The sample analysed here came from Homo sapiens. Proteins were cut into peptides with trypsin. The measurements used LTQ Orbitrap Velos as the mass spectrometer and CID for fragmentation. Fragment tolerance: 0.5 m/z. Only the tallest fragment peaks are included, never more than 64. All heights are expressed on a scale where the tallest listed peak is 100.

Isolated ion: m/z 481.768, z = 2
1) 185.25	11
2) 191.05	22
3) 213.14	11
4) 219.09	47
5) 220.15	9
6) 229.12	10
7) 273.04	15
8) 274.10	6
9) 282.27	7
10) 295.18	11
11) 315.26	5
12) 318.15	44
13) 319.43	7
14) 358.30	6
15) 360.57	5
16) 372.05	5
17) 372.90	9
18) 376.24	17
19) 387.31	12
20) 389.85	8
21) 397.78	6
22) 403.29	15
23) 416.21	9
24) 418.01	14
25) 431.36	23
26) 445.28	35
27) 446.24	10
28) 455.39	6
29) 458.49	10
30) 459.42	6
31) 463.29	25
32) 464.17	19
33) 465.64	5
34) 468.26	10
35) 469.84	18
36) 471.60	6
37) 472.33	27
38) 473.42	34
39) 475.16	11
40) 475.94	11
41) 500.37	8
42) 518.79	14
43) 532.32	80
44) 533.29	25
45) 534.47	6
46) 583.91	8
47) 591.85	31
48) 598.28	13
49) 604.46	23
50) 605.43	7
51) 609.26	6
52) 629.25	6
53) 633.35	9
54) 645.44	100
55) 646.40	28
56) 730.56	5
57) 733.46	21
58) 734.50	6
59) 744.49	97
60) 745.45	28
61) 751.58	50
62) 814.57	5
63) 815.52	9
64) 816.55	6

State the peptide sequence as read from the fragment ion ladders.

In neutral form, the 2+ precursor at m/z 481.768 has a mass of 961.521 Da.

y series, C-terminal residue first, counted from water plus a proton (19.018):
y? 358.30: +339.28 = an open gap
y? 445.28: +86.98 = S
y? 532.32: +87.04 = S
y? 645.44: +113.12 = L/I
y? 744.49: +99.05 = V
y? 815.52: +71.03 = A
Intact peptide (MH+) less the final y ion: 147.01 = F

Reading from the N-terminal end, the b series starts at a proton (1.007):
b2 219.09: +218.08 = perhaps A + F, or A + M(+15.99), or C + D, or M + S (order unknown)
b3 318.15: +99.06 = V
b4 431.36: +113.21 = L/I

That gives FAVLSS[gap 339.28]; these steps do not settle the rest. Each L may be isoleucine.

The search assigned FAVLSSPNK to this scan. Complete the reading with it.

PNK accounts for the 339.28 gap (calc. 339.191).
The peptide's calculated mass is 961.523 Da.

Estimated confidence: 99%
Assigned peaks:
358.30 y3
445.28 y4
532.32 y5
645.44 y6
744.49 y7
372.90 y7²⁺
815.52 y8
219.09 b2
318.15 b3
431.36 b4
500.37 b5-H2O
403.29 a4
446.24 y4 iso1
533.29 y5 iso1
646.40 y6 iso1
745.45 y7 iso1